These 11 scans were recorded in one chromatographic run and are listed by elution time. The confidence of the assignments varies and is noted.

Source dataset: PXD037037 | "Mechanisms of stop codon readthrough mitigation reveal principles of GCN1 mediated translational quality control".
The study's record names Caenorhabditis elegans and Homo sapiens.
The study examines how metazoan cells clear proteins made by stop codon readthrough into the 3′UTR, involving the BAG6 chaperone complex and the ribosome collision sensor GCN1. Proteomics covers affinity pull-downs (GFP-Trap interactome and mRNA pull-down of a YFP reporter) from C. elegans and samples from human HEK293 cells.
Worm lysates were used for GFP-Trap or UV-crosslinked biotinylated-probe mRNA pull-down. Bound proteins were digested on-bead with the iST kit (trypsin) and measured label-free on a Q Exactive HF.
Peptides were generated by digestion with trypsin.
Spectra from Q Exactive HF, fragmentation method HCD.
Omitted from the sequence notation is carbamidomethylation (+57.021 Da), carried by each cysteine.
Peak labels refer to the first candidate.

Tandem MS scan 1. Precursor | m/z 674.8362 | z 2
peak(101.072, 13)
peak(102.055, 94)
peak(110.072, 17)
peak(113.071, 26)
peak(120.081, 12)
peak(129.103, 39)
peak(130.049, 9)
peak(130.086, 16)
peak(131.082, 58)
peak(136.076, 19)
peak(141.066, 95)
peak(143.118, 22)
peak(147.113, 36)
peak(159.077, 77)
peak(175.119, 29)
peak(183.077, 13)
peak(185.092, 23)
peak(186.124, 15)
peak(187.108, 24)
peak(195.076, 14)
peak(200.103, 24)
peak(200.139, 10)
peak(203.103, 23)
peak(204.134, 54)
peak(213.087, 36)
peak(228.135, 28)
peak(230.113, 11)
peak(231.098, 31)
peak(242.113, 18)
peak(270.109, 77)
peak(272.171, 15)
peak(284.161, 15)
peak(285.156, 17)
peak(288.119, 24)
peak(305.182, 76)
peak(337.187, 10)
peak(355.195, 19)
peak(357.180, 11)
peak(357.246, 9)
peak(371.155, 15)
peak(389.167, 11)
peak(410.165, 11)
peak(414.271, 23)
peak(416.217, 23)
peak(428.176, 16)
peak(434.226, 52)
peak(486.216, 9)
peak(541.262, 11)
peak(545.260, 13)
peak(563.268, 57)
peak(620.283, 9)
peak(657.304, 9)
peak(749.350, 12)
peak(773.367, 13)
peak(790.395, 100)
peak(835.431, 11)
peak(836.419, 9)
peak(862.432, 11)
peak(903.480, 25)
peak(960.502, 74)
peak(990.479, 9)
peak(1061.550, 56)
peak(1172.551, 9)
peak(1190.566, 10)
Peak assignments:
102.055 E immonium
129.103 y1-H2O
130.086 y1-NH3
131.082 a2
141.066 b2-H2O
147.113 y1
159.077 b2
186.124 y2-H2O
187.108 y2-NH3
200.139 IN-CO internal
203.103 TE-CO internal
204.134 y2
213.087 TE-H2O internal
228.135 IN internal
231.098 TE internal
270.109 b3-H2O
285.156 GIN internal
288.119 b3
305.182 y3
357.180 NLE internal
371.155 b4-H2O
389.167 b4
416.217 y4-H2O
428.176 b5-H2O
434.226 y4
541.262 b6-H2O
545.260 y5-H2O
563.268 y5
773.367 y7-NH3
790.395 y7
903.480 y8
960.502 y9
1061.550 y10
Best hit: GTETGINLEETGK (high, 99%)

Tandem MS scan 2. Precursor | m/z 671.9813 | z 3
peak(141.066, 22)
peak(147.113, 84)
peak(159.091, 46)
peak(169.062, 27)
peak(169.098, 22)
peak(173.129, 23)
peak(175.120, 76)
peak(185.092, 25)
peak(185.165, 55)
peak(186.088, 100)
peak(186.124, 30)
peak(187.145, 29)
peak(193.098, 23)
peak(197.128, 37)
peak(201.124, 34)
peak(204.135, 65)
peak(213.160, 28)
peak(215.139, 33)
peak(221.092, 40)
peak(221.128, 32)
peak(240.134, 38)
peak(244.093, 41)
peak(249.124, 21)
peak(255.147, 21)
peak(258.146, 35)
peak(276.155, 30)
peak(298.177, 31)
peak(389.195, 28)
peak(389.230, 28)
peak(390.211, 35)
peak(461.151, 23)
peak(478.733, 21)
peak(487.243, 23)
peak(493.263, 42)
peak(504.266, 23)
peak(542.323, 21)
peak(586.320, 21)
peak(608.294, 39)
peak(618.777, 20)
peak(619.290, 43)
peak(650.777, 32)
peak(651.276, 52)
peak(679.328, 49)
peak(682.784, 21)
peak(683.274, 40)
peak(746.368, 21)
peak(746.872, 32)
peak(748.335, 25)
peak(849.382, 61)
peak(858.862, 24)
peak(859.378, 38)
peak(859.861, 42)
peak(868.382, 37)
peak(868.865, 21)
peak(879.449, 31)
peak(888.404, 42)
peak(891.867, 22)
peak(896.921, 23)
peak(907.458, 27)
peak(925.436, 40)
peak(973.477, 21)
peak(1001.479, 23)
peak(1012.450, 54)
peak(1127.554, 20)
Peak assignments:
147.113 y1
193.098 a2
221.092 b2
258.146 y2-H2O
276.155 y2
461.151 TEDD internal
487.243 y4-NH3
504.266 y4
619.290 y5
748.335 y6
849.382 y7
888.404 b8
896.921 y15²⁺
925.436 y16²⁺
1001.479 b9
1012.450 y8
Best hit: YGGPDRNQLYTEDDLEK isolated at M+1 (high, 99%)

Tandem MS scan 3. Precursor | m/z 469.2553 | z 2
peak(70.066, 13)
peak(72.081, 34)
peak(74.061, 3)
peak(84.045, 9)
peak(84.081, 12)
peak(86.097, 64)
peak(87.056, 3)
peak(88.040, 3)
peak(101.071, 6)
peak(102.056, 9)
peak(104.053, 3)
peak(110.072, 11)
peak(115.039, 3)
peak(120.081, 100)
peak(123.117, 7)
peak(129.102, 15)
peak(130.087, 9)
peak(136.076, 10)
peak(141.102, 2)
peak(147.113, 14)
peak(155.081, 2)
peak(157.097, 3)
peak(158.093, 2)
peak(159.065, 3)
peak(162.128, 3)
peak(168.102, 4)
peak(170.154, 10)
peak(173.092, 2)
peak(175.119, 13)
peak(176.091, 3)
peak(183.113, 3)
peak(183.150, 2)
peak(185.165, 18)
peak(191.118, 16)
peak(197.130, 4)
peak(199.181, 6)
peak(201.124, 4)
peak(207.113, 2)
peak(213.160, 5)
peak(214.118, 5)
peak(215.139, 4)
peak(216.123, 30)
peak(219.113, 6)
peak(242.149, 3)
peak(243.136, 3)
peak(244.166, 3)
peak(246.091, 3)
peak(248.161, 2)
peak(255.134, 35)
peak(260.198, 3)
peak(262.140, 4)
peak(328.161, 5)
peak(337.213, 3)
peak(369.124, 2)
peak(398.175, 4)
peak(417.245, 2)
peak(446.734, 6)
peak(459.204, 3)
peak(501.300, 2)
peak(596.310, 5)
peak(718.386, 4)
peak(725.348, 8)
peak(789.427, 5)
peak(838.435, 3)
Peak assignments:
72.081 V immonium
84.081 K-NH3 immonium
86.097 L/I immonium
87.056 N immonium
104.053 M immonium
120.081 F immonium
129.102 y1-H2O
130.087 y1-NH3
147.113 y1
191.118 a2
214.118 NV internal
219.113 b2
246.091 NM internal
260.198 y2
328.161 NVN internal
459.204 NVNM internal
718.386 y6
789.427 y7
Best hit: FANVNMIK isolated at M+1 (very low, 35%); alternatively anything else (medium, 65%)

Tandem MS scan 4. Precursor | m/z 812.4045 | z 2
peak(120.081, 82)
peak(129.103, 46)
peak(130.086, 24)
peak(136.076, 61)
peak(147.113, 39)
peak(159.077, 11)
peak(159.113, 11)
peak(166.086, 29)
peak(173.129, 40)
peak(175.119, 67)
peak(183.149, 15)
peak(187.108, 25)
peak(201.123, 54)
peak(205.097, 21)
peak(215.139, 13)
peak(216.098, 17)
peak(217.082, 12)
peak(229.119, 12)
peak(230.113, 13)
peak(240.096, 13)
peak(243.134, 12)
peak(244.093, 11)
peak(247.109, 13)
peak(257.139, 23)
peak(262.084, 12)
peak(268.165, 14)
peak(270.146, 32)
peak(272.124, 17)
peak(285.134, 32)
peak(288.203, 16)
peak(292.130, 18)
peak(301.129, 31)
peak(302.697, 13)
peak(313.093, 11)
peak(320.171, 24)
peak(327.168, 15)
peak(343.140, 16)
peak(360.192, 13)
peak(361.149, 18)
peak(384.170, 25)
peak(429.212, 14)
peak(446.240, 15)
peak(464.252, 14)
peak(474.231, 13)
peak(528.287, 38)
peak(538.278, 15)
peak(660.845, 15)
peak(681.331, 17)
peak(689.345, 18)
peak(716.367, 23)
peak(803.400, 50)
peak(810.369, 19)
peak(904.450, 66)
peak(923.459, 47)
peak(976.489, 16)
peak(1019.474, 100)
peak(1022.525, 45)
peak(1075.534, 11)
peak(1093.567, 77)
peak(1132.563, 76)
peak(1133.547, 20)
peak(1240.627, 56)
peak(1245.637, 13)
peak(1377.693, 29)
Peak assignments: no assignments
Best hit: unassigned

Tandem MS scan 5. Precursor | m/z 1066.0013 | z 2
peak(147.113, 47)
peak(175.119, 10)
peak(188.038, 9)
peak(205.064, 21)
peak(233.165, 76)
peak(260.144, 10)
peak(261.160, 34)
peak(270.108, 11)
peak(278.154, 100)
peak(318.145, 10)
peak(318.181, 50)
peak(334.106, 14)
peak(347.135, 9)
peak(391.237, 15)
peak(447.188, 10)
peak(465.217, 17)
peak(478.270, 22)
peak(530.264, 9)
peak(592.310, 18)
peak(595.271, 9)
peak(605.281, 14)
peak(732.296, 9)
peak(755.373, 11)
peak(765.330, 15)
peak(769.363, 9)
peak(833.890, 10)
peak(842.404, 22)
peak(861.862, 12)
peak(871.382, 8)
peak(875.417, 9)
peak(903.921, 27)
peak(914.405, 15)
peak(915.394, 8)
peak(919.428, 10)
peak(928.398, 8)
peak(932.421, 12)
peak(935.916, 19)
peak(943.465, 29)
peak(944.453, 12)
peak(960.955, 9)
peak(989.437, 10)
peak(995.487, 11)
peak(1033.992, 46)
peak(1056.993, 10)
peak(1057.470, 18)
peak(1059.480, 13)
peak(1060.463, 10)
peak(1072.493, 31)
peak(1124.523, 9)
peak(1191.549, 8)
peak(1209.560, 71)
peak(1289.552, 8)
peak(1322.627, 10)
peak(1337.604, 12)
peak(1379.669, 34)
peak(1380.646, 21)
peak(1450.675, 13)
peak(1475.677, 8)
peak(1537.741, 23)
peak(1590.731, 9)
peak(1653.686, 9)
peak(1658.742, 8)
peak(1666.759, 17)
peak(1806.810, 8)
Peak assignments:
147.113 y1
205.064 GM[+15.9949] internal
233.165 a2
260.144 y2-H2O
261.160 b2
278.154 y2
318.145 LGM[+15.9949] internal
318.181 b3
334.106 GM[+15.9949]E internal
391.237 y3
447.188 LGM[+15.9949]E internal
465.217 b4
478.270 y4
530.264 b5-CH4SO
592.310 y5
605.281 y10²⁺
755.373 y6
769.363 y14²⁺
833.890 y15²⁺
842.404 y7
861.862 b16-H2O²⁺
903.921 y17-CH4SO²⁺
935.916 y17²⁺
943.465 y8
995.487 b10-CH4SO
1033.992 p-CH4SO²⁺
1056.993 p-H2O²⁺
1057.470 p-NH3²⁺
1059.480 b10
1072.493 y9
1191.549 y10-H2O
1209.560 y10
1322.627 y11
1379.669 y12
1450.675 y13
1475.677 b14-CH4SO
1537.741 y14
1666.759 y15
Best hit: FLGM[+15.9949]ESAGIHETSYNSIMK (high, 99%)

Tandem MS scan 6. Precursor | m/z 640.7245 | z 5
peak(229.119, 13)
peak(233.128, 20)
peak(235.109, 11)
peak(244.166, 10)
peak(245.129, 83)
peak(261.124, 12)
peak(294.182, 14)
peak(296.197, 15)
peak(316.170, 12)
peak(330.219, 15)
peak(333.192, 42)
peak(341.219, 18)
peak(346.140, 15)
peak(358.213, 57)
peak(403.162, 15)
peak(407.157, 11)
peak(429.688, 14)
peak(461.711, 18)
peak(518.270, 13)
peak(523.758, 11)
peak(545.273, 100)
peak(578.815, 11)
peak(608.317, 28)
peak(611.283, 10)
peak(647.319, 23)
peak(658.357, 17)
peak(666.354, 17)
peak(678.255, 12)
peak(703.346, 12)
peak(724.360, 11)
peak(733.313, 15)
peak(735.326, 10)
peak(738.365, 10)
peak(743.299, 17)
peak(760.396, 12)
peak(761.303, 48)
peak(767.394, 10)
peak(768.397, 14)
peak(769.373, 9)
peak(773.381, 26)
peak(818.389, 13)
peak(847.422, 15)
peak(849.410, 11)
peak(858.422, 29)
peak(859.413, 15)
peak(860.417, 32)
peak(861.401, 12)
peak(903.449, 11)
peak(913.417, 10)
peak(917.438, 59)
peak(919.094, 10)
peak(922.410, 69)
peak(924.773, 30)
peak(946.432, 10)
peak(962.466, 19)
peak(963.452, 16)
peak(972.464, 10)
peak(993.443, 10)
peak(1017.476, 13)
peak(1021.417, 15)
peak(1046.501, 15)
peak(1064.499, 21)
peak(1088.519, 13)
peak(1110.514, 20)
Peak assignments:
294.182 y2
296.197 b3-H2O
518.270 y4
647.319 y5
760.396 y6
847.422 y7
913.417 y16-NH3²⁺
924.773 y24³⁺
962.466 y8
963.452 y17-H2O²⁺
972.464 y17²⁺
Best hit: ITVLPRPSLDYTSQTHGNQQDSLESHFK isolated at M+1 (fairly high, 85%); alternatively anything else (very low, 15%)

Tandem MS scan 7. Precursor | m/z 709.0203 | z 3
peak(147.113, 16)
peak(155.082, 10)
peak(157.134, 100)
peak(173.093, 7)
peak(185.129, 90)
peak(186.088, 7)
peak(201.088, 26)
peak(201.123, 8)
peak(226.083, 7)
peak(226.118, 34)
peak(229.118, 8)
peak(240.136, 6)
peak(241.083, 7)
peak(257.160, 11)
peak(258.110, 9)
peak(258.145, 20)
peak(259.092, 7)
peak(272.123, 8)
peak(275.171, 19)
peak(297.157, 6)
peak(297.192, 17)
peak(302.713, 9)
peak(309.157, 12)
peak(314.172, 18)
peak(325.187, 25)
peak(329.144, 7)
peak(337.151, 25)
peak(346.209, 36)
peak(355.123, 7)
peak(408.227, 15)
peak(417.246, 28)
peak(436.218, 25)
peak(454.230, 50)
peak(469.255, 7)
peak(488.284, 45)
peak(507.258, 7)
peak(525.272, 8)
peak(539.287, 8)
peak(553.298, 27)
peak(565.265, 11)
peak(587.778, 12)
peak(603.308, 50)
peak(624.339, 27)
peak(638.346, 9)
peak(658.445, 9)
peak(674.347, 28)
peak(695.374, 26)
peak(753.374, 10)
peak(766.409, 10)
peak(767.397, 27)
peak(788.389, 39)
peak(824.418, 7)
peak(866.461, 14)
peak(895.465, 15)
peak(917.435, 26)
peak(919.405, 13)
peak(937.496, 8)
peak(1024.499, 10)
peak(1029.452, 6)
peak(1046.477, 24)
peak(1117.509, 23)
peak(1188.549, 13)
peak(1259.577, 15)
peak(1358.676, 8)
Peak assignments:
147.113 y1
155.082 PG internal
157.134 a2
173.093 AE-CO internal
185.129 b2
186.088 NA internal
201.088 AE internal
201.123 VE-CO internal
226.118 PGA internal
229.118 VE internal
241.083 EE-H2O internal
257.160 y2-H2O
258.110 ADA internal
258.145 y2-NH3
259.092 EE internal
272.123 AAE internal
275.171 y2
314.172 b3
325.187 PGAV internal
329.144 ADAA internal
346.209 y3
417.246 y4
454.230 PGAVE internal
488.284 y5
539.287 b6
553.298 PGAVEV internal
603.308 y6
638.346 b7
674.347 y7
767.397 b8
788.389 y8
866.461 b9
917.435 y9
937.496 b10
1029.452 y10-NH3
1046.477 y10
1117.509 y11
1188.549 y12
1259.577 y13
Best hit: ALEPGAVEVAAAEENADAAAQK (high, 99%)

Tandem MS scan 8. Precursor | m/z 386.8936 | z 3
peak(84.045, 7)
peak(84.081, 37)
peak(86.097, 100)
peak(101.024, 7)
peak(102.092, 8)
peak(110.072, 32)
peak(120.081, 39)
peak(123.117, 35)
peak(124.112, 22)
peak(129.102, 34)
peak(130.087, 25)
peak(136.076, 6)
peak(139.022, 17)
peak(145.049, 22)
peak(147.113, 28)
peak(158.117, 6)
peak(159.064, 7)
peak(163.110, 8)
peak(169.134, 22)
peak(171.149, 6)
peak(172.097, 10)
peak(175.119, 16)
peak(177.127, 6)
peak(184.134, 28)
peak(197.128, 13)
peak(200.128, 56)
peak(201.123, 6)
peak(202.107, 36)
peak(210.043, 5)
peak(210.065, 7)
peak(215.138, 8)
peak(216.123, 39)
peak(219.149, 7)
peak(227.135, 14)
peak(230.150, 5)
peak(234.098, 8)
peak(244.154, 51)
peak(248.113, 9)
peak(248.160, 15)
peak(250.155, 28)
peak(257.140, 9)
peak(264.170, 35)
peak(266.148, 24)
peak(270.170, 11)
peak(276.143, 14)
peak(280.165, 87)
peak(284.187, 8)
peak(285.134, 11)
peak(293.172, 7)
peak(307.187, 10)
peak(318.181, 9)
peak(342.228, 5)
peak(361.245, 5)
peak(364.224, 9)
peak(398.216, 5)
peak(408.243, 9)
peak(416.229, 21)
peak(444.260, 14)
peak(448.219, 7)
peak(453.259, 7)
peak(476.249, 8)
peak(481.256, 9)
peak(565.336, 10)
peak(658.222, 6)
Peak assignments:
84.081 K-NH3 immonium
86.097 L/I immonium
110.072 H immonium
120.081 F immonium
129.102 y1-H2O
130.087 y1-NH3
147.113 y1
169.134 a2
197.128 b2
230.150 y2-H2O
248.160 y2
318.181 IGF internal
361.245 y3
398.216 FHI internal
408.243 y7²⁺
453.259 a4
481.256 b4
565.336 y5
Best hit: PVFHIGFLTK (fairly high, 90%)

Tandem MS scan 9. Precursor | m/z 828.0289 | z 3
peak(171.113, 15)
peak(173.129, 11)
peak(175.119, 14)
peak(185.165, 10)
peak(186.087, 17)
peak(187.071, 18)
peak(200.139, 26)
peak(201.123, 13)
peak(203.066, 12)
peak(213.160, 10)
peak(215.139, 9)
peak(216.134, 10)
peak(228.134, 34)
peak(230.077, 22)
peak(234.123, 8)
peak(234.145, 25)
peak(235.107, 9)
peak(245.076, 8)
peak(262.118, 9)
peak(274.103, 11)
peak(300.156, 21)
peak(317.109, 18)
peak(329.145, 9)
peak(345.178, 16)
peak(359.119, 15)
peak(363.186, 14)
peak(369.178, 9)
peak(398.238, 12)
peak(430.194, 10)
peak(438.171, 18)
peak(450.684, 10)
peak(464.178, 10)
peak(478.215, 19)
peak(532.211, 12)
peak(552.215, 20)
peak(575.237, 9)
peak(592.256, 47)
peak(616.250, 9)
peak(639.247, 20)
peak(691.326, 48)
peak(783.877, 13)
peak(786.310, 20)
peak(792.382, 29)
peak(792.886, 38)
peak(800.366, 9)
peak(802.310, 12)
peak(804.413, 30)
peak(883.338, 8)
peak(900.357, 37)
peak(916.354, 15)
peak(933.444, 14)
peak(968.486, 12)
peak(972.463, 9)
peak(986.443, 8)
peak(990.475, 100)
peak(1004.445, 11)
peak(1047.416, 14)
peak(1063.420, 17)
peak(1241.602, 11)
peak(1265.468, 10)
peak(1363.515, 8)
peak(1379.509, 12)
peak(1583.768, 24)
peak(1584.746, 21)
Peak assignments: no assignments
Best hit: none found

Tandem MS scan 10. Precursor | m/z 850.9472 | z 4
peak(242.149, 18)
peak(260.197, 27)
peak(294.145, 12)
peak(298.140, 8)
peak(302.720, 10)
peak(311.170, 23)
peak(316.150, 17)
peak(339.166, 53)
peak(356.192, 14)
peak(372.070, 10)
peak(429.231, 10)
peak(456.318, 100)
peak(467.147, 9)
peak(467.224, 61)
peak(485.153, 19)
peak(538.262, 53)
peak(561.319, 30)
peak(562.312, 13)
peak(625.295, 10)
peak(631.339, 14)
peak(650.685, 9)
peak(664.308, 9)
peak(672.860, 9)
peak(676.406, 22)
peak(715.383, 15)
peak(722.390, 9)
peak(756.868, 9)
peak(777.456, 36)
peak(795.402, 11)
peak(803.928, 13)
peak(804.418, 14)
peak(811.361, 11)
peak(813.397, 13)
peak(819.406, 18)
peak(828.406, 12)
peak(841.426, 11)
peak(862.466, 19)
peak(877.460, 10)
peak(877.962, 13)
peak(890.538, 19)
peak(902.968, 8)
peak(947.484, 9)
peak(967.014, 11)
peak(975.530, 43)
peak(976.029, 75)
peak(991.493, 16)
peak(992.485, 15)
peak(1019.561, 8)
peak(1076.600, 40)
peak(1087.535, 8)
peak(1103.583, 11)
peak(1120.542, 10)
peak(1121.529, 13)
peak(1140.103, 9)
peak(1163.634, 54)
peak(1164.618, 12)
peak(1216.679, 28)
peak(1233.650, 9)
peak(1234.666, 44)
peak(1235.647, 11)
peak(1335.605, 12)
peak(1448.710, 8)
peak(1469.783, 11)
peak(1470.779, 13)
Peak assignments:
260.197 y2
561.319 b5
650.685 y17³⁺
715.383 b7
795.402 y14-NH3²⁺
803.928 y14²⁺
862.466 b8
877.460 y15²⁺
877.962 y15²⁺+i
967.014 y17-NH3²⁺
975.530 y17²⁺
976.029 y17²⁺+i
991.493 b9
1120.542 b10
1448.710 b13
1469.783 y13
1470.779 y13+i
Best hit: RLGYAPGFEESQLPVFHSGAEQEIERPIIK isolated at M+3 (medium, 80%); alternatively RLGYAPGFEESQLPVFHSGAEQ[+0.9840]EIERPIIK isolated at M+2 (very low, 10%)

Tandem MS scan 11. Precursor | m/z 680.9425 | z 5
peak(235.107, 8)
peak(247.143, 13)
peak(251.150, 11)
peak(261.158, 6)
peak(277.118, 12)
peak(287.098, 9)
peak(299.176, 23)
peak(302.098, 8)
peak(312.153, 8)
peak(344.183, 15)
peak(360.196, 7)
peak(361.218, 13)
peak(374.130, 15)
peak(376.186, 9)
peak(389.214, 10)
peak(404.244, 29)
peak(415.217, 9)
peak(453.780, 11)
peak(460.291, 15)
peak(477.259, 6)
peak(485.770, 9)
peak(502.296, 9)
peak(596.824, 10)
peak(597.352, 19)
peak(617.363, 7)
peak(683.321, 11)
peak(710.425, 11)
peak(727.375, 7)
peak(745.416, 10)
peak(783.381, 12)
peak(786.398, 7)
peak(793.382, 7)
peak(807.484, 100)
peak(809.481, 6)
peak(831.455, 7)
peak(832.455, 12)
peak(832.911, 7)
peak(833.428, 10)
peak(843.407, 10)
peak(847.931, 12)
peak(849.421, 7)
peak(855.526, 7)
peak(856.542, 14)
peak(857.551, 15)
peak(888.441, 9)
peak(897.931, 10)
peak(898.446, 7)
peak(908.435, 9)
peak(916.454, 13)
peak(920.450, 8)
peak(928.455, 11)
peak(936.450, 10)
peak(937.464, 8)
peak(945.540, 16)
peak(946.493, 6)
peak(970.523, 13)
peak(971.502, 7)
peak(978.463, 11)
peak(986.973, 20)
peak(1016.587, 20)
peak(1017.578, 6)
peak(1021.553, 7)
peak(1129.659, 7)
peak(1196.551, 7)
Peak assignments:
235.107 FS internal
251.150 LH internal
287.098 GND internal
299.176 y5²⁺
302.098 GED internal
312.153 DVP internal
361.218 y3
374.130 SGND internal
404.244 y7²⁺
453.780 y8²⁺
460.291 y4
502.296 y9-H2O²⁺
596.824 y11²⁺
597.352 y5
710.425 y6
786.398 b14²⁺
793.382 b22³⁺
807.484 y7
843.407 b15²⁺
920.450 b17-H2O²⁺
970.523 y26³⁺
978.463 b18-NH3²⁺
986.973 b18²⁺
Best hit: TGEDSIRFTVNLHTNTADFSGNDVPLHVSVR isolated at M+2 (fairly high, 90%)